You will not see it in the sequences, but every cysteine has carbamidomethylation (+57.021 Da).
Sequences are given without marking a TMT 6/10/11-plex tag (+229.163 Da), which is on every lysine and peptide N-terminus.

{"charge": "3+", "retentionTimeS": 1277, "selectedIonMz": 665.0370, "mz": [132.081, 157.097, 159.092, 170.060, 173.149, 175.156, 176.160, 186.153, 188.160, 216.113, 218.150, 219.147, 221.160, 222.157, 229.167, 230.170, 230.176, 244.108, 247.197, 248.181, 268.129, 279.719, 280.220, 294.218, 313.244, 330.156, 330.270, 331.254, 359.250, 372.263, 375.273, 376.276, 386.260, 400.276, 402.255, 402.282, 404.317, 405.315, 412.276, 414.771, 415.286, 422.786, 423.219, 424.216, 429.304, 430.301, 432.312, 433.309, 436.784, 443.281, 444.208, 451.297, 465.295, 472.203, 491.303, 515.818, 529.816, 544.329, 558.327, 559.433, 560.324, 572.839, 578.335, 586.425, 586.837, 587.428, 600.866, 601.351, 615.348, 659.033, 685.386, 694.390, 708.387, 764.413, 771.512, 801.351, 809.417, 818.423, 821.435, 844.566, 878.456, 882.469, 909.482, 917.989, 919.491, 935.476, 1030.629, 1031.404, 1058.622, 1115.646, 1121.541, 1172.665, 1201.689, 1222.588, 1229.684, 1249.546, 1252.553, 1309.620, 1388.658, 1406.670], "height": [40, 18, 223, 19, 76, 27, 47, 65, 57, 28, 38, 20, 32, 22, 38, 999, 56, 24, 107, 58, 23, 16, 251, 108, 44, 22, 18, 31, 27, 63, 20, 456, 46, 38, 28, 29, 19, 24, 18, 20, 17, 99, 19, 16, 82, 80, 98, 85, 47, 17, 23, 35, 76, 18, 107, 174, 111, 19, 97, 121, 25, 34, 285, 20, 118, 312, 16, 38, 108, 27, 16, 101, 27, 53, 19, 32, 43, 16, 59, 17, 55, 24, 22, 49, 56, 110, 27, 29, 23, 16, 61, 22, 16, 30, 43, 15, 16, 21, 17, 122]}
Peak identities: 376.276 [y1 +K]; 491.303 [y2 +D]; 578.335 [y3 +S]; 764.413 [y4 +W]; 821.435 [y5 +G]; 878.456 [y6 +G]; 935.476 [y7 +G]; 1121.541 [y9 +GE]; 1222.588 [y10 +T]; 1309.620 [y11 +S]; 1406.670 [y12 +P]; 587.428 [b1 +K]; 294.218 [b1(2+)]; 771.512 [b3 +PS]; 386.260 [b3(2+)]; 436.784 [b4(2+) +T]; 465.295 [b5(2+) +G]; 1058.622 [b6 +E]; 529.816 [b6(2+)]; 1115.646 [b7 +G]; 558.327 [b7(2+)]; 1172.665 [b8 +G]; 586.837 [b8(2+)]; 1229.684 [b9 +G]; 615.348 [b9(2+)]; 708.387 [b10(2+) +W]; 809.417 [b12(2+) +SD]; 359.250 [y1-17]; 560.324 [y3-18]; 1388.658 [y12-18]; 559.433 [a1]; 1030.629 [a6]; 1201.689 [a9]; 659.033 [precursor-18(3+)]; 216.113 [internal-GW-28]; 244.108 [internal-GW]; 472.203 [internal-PSTGE]; 159.092 [immonium W]; 230.170 [intact tag]
Proposed peptide: KPSTGEGGGWSDK, very high
Modifications: only the fixed ones
Molecular formula: C79[13C]12H144N19[15N]3O27
Calculated monoisotopic mass: 1992.0885 Da
Intensity explained: 61%
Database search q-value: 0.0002
Measured neutral mass: 1992.089 Da
Stretches of unproven order: none

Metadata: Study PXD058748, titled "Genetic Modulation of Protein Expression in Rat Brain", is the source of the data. The origin of the sample is Rattus norvegicus. Sample details: material: whole brain. The peptides come from proteins digested with trypsin. Instrument: Orbitrap Fusion (fragmentation by HCD).